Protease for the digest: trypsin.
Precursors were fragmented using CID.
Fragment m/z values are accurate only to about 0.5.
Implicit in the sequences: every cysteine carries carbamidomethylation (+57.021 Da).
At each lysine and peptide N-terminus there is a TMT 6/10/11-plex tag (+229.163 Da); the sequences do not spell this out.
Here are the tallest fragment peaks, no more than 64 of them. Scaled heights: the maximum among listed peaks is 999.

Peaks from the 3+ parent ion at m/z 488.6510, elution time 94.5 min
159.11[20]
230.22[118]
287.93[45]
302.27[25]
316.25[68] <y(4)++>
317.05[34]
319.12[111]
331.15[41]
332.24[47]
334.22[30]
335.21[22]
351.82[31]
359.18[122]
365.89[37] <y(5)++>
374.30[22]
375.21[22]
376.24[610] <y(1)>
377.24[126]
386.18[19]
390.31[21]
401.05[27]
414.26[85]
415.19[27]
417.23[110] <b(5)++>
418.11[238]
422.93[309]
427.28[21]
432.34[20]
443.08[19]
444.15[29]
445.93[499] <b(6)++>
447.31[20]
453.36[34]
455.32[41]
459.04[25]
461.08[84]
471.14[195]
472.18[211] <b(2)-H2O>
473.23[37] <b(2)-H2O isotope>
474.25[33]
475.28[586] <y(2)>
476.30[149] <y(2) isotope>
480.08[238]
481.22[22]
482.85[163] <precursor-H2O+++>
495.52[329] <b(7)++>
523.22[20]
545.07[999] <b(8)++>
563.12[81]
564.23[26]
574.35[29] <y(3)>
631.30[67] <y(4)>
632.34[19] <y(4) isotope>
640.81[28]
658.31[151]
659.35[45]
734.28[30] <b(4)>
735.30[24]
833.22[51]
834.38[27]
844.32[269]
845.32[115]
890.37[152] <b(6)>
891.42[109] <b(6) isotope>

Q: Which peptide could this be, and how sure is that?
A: FIPFVGVVK [confident]